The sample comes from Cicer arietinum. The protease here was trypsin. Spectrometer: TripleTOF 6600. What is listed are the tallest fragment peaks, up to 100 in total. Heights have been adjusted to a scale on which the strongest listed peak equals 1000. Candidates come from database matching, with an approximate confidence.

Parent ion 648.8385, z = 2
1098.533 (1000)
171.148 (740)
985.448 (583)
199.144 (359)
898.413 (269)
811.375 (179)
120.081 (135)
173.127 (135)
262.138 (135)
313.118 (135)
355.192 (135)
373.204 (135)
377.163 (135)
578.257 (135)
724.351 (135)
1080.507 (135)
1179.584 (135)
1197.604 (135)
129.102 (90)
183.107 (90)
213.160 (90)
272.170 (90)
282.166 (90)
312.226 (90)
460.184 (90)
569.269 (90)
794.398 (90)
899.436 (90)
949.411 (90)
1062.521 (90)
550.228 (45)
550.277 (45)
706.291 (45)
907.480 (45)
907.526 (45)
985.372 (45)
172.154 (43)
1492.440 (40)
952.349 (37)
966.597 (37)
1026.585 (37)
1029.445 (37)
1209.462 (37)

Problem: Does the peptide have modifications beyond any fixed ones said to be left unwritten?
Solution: Nope.

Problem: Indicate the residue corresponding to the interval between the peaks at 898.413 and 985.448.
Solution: Gap: 87.035 | Match: serine (S) | Residue mass: 87.032

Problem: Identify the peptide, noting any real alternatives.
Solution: VVLSSSSFLDDK (0.99)

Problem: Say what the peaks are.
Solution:
- y10, 1098.533
- a2, 171.148
- y9, 985.448
- b2, 199.144
- y8, 898.413
- y7, 811.375
- imm(F), 120.081
- y2, 262.138
- y3, 377.163
- y6, 724.351
- y10-H2O, 1080.507
- y11-H2O, 1179.584
- y11, 1197.604
- y1-H2O, 129.102
- internal VL, 213.160
- b3, 312.226

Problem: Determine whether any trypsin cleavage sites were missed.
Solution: No missed cleavages.

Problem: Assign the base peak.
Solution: m/z 1098.533 is identified as y10, representing the last 10 residues (LSSSSFLDDK), charge 1+.

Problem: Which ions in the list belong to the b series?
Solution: b2 and b3.

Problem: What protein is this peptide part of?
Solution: GDP-L-fucose synthase (LOC101511844, A0A1S2XQS8), residues 9 to 20.